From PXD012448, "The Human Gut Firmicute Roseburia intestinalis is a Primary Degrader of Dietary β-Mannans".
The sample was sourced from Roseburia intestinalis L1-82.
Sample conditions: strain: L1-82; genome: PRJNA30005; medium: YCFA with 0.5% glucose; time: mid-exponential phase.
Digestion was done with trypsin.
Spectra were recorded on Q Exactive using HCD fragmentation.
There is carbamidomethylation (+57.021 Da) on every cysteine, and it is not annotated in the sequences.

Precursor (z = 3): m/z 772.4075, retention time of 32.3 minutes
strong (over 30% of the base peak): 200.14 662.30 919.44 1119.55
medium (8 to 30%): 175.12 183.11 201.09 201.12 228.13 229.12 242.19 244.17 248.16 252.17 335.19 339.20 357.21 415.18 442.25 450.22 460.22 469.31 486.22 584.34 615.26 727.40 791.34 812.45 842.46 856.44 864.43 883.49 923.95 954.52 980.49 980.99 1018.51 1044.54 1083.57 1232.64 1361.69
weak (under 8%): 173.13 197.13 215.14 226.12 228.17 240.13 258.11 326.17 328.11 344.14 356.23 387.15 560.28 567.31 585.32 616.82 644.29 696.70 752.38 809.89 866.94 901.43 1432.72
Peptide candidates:
- NIKLDIDAAEITVKEPDDSTK | 99%
PTMs: none; Molecular formula: C99H167N25O38; Calculated mass: 2314.1904 Da; Precursor error: +4.4 ppm; Backbone bonds with an ion: 17 of 20; From protein: DUF4097 domain-containing protein (RIL182_01086, C7G6H4); Position in protein: 123-143; Order not shown by the fragments: N1-I2, P16-D17, T20-K21
Labelled peaks:
248.16  y2
335.19  y3
450.22  y4
662.30  y6
791.34  y7
919.44  y8
460.22  y8++
1018.51  y9
1119.55  y10
560.28  y10++
1232.64  y11
616.82  y11++
1361.69  y12
1432.72  y13
752.38  y14++
809.89  y15++
923.95  y17++
980.49  y18++
1044.54  y19++
696.70  y19+++
228.13  b2
356.23  b3
469.31  b4
584.34  b5
812.45  b7
883.49  b8
442.25  b8++
954.52  b9
1083.57  b10
644.29  y6-H2O
901.43  y8-H2O
339.20  b3-NH3
567.31  b5-NH3
200.14  a2
173.13  int. TV-CO
183.11  int. TV-H2O
197.13  int. IT-H2O
201.09  int. AE
201.12  int. TV
215.14  int. IT
228.17  int. VK
229.12  int. LD
242.19  int. IK
258.11  int. DAA
328.11  int. PDD
344.14  int. DID
357.21  int. KLD
387.15  int. DAAE
415.18  int. DIDA
980.99  y18++ iso1